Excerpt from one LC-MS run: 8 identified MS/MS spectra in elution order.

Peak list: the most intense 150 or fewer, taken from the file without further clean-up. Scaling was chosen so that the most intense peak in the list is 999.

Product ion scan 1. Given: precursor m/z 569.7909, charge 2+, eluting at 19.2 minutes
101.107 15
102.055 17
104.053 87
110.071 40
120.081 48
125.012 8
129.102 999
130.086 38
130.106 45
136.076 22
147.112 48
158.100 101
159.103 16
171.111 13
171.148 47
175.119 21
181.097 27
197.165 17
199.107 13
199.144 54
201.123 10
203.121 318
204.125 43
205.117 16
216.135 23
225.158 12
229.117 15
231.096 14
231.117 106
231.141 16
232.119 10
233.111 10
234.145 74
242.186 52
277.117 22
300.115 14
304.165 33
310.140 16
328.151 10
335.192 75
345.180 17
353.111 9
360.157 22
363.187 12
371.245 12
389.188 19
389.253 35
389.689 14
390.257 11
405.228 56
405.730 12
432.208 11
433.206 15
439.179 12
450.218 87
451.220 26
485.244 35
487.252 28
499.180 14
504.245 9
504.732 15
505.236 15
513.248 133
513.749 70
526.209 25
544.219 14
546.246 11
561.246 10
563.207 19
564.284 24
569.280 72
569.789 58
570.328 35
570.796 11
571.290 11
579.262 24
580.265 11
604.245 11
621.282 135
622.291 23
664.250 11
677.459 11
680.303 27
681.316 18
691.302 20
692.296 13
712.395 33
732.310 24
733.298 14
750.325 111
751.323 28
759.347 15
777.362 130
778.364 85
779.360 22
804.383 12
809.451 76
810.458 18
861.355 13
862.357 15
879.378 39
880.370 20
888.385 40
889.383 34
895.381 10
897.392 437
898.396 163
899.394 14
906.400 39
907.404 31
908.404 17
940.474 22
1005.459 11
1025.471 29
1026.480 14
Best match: IKFEGNDTSK
Assignment confidence: very high
Order taken from the database: G5-N6
Marked peaks: 101.107: immonium K; 102.055: immonium E; 120.081: immonium F; 129.102: y1-H2O; 130.086: y1-NH3; 130.106: y1-H2O M+1; 147.112: y1; 216.135: y2-H2O; 225.158: b2-NH3; 234.145: y2; 242.186: b2; 335.192: y3; 345.180: b6++; 371.245: b3-H2O; 389.253: b3; 390.257: b3 M+1; 432.208: y4-H2O; 450.218: y4; 451.220: y4 M+1; 504.245: y9-H2O++; 504.732: y9-NH3++; 505.236: y9-NH3++ M+1; 513.248: y9++; 513.749: y9++ M+1; 546.246: y5-H2O; 569.789: precursor++; 621.282: y6; 732.310: y7-H2O; 733.298: y7-NH3; 750.325: y7; 751.323: y7 M+1; 804.383: b7; 879.378: y8-H2O; 880.370: y8-NH3; 897.392: y8; 898.396: y8 M+1; 899.394: y8 M+2

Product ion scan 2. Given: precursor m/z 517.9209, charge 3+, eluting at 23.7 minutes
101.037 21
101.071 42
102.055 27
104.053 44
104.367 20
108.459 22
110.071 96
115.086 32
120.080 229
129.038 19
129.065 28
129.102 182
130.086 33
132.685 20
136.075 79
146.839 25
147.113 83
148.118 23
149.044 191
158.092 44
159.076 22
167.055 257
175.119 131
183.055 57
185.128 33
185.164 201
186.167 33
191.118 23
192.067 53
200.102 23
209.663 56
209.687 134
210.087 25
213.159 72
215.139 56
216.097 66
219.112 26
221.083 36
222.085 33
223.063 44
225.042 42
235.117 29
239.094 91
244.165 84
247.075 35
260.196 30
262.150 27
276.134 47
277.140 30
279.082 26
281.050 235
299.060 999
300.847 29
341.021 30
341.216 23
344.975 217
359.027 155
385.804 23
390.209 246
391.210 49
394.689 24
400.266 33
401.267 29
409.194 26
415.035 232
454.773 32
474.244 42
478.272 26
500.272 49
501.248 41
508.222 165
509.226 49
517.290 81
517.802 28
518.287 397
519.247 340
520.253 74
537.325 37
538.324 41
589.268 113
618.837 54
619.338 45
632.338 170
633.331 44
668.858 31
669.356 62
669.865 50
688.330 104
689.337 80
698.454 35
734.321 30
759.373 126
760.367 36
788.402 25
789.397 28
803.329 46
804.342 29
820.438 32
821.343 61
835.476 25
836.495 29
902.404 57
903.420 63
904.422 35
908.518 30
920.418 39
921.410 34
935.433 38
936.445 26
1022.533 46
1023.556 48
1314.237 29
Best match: ANNHAPESVIEGASR
Assignment confidence: very high
Order taken from the database: A1-A5, I10-E11, G12-A13
Marked peaks: 102.055: immonium E; 110.071: immonium H; 158.092: a2; 175.119: y1; 262.150: y2; 390.209: y4; 391.210: y4 M+1; 474.244: y9++; 501.248: y5-H2O; 508.222: b5; 509.226: b5 M+1; 632.338: y6; 734.321: b7; 803.329: b8-H2O; 821.343: b8; 902.404: b9-H2O; 920.418: b9

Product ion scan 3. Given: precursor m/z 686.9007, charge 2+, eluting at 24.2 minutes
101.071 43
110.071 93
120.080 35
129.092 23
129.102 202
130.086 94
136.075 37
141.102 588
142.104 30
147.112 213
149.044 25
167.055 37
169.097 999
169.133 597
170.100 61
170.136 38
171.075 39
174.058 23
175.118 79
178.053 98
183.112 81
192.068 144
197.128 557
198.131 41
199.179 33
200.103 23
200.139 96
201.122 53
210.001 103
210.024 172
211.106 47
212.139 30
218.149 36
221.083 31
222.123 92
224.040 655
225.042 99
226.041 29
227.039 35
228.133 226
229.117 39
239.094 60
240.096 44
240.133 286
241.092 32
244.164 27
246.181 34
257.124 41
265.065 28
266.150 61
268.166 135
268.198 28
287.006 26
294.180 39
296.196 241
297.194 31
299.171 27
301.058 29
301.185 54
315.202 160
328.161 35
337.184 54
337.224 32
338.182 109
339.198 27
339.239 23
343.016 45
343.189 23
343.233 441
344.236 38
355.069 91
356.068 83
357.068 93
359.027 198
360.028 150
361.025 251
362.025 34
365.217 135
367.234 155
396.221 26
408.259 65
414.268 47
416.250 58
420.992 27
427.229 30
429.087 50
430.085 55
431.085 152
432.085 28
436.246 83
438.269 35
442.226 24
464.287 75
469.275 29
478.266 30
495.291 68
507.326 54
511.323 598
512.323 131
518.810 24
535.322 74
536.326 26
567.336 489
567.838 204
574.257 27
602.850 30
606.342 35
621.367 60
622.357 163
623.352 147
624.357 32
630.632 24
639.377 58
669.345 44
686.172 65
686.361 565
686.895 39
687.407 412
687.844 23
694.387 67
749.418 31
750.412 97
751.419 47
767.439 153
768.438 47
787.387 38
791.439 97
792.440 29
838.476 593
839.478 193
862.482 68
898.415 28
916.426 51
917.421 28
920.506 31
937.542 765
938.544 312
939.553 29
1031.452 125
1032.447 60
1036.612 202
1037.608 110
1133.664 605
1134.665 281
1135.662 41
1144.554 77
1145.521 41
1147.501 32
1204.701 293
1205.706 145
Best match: APAPVVAQQPAPVK
Assignment confidence: very high
Order taken from the database: A1-P2
Marked peaks: 101.071: immonium Q; 129.102: y1-H2O; 130.086: y1-NH3; 141.102: a2; 142.104: a2 M+1; 147.112: y1; 169.097: b2; 169.133: int. PV-CO; 170.100: b2 M+1; 170.136: int. PV-CO M+1; 197.128: int. PV; 198.131: int. PV M+1; 200.103: int. AQ; 212.139: a3; 222.123: b3-H2O; 240.133: b3; 246.181: y2; 257.124: int. QQ; 266.150: int. PAP; 268.166: int. APV; 296.196: int. PVV; 299.171: int. VAQ; 328.161: int. AQQ; 337.184: b4; 343.233: y3; 344.236: y3 M+1; 365.217: int. PAPV; 367.234: int. APVV; 414.268: y4; 427.229: int. VAQQ; 464.287: int. PAPVV; 469.275: y9++; 495.291: int. PVVAQ; 507.326: a6; 511.323: y5; 512.323: y5 M+1; 518.810: y10++; 535.322: b6; 536.326: b6 M+1; 567.336: y11++; 567.838: y11++ M+1; 602.850: y12++; 622.357: y6-NH3; 623.352: int. PVVAQQ; 624.357: int. PVVAQQ M+1; 639.377: y6; 686.895: precursor++; 750.412: y7-NH3; 751.419: y7-NH3 M+1; 767.439: y7; 768.438: y7 M+1; 838.476: y8; 839.478: y8 M+1; 862.482: b9; 937.542: y9; 938.544: y9 M+1; 939.553: y9 M+2; 1036.612: y10; 1037.608: y10 M+1; 1133.664: y11; 1134.665: y11 M+1; 1135.662: y11 M+2; 1204.701: y12; 1205.706: y12 M+1

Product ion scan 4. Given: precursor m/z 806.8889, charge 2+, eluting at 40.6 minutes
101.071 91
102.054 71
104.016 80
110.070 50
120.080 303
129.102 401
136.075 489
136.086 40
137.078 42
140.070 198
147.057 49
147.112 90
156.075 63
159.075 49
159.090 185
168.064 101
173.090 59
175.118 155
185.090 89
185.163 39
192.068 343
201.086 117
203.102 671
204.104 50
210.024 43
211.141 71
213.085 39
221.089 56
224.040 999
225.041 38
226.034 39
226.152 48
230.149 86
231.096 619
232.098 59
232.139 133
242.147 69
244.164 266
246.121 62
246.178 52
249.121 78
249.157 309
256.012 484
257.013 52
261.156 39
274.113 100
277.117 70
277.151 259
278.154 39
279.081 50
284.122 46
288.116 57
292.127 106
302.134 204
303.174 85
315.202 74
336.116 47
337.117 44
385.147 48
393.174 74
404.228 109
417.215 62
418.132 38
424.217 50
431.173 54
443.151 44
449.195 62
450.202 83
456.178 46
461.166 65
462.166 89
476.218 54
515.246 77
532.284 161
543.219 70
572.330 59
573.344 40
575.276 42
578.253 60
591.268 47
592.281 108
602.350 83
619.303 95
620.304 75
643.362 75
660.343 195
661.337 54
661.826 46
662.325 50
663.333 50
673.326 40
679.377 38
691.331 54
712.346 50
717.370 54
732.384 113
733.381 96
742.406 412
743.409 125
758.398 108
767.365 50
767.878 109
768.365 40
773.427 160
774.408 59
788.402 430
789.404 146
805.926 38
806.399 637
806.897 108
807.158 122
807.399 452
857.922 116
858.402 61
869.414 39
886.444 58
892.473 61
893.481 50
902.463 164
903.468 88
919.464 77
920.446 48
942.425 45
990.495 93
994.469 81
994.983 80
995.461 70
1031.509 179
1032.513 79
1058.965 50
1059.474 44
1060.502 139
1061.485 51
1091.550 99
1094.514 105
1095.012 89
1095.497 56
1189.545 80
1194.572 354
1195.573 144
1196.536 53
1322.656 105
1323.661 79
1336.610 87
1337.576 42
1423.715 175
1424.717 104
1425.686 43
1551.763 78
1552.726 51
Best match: YLFEC[+71.0371]QDAGSLAPK
Assignment confidence: high
Marked peaks: 101.071: immonium Q; 102.054: immonium E; 120.080: immonium F; 129.102: y1-H2O; 136.075: immonium Y; 137.078: immonium Y M+1; 147.112: y1; 226.152: y2-H2O; 244.164: y2; 249.157: a2; 277.151: b2; 278.154: b2 M+1; 315.202: y3; 424.217: b3; 572.330: y6; 643.362: y7; 758.398: y8; 886.444: y9; 1060.502: y10; 1189.545: y11; 1336.610: y12
Probable second peptide in the scan: TEAESWYQTKYEELQQTAGR/3 at m/z 806.71, with 175.118: y1; 231.096: b2; 232.139: y2; 302.134: b3; 303.174: y3; 431.173: b4; 532.284: y5; 902.463: y8; 1031.509: y9; 1194.572: y10; 1322.656: y11; 1423.715: y12; 1551.763: y13

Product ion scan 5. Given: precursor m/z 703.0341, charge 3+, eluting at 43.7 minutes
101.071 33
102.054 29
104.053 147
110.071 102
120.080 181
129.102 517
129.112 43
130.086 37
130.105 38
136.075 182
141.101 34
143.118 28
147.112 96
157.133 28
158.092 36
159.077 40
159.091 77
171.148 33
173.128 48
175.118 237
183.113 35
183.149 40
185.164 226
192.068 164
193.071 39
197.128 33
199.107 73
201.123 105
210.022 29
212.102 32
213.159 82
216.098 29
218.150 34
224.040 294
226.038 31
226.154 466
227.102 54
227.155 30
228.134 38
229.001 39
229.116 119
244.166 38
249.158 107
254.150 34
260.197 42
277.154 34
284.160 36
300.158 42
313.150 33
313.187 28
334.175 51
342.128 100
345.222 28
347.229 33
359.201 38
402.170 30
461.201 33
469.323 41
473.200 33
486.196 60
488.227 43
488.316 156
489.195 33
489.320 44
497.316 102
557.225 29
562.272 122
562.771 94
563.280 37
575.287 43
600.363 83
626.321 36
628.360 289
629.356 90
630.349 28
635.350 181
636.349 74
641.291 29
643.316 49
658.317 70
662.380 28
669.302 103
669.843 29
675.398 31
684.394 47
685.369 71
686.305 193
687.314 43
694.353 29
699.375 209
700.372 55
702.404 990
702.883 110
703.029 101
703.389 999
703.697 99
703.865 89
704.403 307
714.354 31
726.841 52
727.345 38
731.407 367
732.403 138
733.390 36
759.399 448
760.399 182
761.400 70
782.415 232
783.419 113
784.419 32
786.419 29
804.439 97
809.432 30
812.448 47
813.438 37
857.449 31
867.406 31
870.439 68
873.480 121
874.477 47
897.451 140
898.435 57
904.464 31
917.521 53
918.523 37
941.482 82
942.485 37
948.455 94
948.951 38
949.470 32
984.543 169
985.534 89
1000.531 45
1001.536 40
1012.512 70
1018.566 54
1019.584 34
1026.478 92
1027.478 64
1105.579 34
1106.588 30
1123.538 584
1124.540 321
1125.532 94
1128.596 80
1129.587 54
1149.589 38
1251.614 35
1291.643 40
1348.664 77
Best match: RGVLAMMPKPEDFPYTVR
Assignment confidence: very high
Order taken from the database: R1-A5, P14-V17
Marked peaks: 102.054: immonium E; 104.053: immonium M; 120.080: immonium F; 129.112: a1; 136.075: immonium Y; 158.092: y1-NH3; 175.118: y1; 249.158: b5++; 342.128: int. PED; 469.323: a5; 489.195: int. PEDF; 497.316: b5; 562.272: y9++; 562.771: y9++ M+1; 600.363: a6; 626.321: y10++; 628.360: b6; 635.350: y5; 636.349: y5 M+1; 703.029: precursor+++; 731.407: a7; 732.403: a7 M+1; 759.399: b7; 760.399: b7 M+1; 761.400: b7 M+2; 782.415: y6; 783.419: y6 M+1; 784.419: y6 M+2; 897.451: y7; 984.543: b9; 1026.478: y8; 1027.478: y8 M+1; 1123.538: y9; 1124.540: y9 M+1; 1251.614: y10

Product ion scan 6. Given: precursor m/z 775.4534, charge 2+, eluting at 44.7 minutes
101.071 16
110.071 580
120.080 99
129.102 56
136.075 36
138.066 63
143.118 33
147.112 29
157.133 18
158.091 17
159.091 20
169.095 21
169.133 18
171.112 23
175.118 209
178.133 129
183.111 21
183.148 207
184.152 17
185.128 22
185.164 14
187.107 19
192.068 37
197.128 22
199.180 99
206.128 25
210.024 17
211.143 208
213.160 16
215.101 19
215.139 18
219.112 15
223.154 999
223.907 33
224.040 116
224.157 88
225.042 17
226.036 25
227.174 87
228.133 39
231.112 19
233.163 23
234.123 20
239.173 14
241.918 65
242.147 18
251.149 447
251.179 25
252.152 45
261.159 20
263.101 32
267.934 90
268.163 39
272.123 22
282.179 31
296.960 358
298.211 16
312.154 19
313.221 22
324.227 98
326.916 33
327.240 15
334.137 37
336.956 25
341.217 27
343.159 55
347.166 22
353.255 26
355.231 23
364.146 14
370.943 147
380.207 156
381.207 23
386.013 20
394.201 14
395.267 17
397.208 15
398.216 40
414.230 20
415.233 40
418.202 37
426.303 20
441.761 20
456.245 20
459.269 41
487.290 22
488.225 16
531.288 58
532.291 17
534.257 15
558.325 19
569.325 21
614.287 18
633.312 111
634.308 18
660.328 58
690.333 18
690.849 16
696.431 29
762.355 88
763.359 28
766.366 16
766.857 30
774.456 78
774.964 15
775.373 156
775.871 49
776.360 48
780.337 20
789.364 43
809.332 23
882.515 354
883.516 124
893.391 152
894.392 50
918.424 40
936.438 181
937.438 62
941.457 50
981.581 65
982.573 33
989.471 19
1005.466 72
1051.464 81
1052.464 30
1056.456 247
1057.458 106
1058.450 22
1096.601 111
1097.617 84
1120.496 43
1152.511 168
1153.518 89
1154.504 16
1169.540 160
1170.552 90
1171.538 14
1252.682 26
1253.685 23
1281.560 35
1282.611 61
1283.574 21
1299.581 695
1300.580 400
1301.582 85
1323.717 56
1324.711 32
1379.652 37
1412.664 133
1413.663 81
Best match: LLAGVDVPVQVGGGIR
Assignment confidence: high
Order taken from the database: P8-Q10, G12-I15
Marked peaks: 101.071: immonium Q; 158.091: y1-NH3; 175.118: y1; 199.180: a2; 227.174: b2; 298.211: b3; 327.240: a4; 355.231: b4; 441.761: y9++; 459.269: y5; 558.325: y6; 569.325: b6; 882.515: y9; 883.516: y9 M+1; 981.581: y10; 1096.601: y11; 1252.682: y13; 1253.685: y13 M+1; 1323.717: y14; 1324.711: y14 M+1

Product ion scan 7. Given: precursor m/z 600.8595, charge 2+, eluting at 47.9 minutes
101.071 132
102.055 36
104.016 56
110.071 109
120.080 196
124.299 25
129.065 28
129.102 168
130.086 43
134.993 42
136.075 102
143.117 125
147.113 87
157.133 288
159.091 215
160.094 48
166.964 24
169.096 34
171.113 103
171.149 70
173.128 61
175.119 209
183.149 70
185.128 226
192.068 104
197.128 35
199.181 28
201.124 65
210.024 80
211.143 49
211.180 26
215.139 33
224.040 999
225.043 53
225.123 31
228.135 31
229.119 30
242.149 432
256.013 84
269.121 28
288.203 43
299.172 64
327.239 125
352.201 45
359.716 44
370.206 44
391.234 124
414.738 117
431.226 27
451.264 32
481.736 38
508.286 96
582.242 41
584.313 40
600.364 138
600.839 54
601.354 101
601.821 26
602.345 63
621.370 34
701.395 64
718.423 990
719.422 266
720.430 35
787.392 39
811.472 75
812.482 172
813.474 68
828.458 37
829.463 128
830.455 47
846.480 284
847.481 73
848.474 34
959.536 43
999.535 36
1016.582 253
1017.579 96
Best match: ALGLQPLGYLR
Assignment confidence: very high
Order taken from the database: A1-L2
Marked peaks: 101.071: immonium Q; 136.075: immonium Y; 143.117: int. LG-CO; 157.133: a2; 171.113: int. LG; 175.119: y1; 183.149: int. PL-CO; 185.128: b2; 211.143: int. PL; 242.149: b3; 288.203: y2; 299.172: int. GLQ; 359.716: y6++; 431.226: int. PLGY; 451.264: y3; 508.286: y4; 621.370: y5; 701.395: y6-NH3; 718.423: y6; 719.422: y6 M+1; 720.430: y6 M+2; 846.480: y7; 847.481: y7 M+1; 1016.582: y9; 1017.579: y9 M+1

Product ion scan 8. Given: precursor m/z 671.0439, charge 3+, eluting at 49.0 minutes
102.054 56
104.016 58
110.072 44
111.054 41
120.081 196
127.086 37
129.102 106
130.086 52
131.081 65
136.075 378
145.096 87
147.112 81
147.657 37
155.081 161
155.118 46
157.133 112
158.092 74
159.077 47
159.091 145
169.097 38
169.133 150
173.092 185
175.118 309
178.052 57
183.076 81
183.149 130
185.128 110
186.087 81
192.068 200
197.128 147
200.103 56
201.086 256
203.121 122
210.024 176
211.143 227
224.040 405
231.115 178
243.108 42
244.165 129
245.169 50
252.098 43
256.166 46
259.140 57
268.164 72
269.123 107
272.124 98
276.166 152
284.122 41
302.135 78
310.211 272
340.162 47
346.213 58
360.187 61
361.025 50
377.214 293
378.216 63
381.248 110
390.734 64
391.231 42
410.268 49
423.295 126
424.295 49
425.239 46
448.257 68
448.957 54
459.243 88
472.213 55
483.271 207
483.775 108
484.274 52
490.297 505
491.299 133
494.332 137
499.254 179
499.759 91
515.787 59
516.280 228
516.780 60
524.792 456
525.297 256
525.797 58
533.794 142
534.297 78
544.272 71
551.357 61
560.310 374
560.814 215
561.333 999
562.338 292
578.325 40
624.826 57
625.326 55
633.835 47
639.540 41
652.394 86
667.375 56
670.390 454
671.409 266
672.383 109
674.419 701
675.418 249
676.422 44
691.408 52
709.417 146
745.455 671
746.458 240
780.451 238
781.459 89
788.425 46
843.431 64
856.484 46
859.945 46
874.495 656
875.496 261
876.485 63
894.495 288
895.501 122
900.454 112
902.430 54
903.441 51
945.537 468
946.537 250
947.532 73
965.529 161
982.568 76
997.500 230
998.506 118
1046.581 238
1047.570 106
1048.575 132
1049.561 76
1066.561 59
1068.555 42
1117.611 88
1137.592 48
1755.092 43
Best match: IPVIAGTGANATAEAIALTTR
Assignment confidence: very high
Order taken from the database: I1-P2
Marked peaks: 102.054: immonium E; 131.081: int. GT-CO; 145.096: int. AT-CO; 155.081: int. AT-H2O; 157.133: int. IA-CO; 158.092: y1-NH3; 159.077: int. GT; 169.133: int. PV-CO; 173.092: int. AT; 175.118: y1; 183.076: int. AE-H2O; 183.149: a2; 185.128: int. IA; 186.087: int. AN; 197.128: int. PV; 201.086: int. AE; 211.143: b2; 243.108: int. GAN; 256.166: int. AIA; 259.140: y2-NH3; 272.124: int. AEA; 276.166: y2; 284.122: int. TAE-H2O; 302.135: int. TAE; 310.211: b3; 360.187: y3-NH3; 377.214: y3; 378.216: y3 M+1; 381.248: int. PVIA; 423.295: b4; 424.295: b4 M+1; 490.297: y4; 491.299: y4 M+1; 494.332: b5; 551.357: b6; 561.333: y5; 562.338: y5 M+1; 652.394: b7; 674.419: y6; 675.418: y6 M+1; 676.422: y6 M+2; 691.408: b8-H2O; 709.417: b8; 745.455: y7; 746.458: y7 M+1; 780.451: b9; 781.459: b9 M+1; 856.484: y8-H2O; 874.495: y8; 875.496: y8 M+1; 876.485: b10-H2O; 894.495: b10; 895.501: b10 M+1; 945.537: y9; 946.537: y9 M+1; 947.532: y9 M+2; 965.529: b11; 1046.581: y10; 1048.575: b12-H2O; 1049.561: b12-NH3; 1117.611: y11

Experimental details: Protein cleavage by trypsin. Instrument | Q Exactive HF.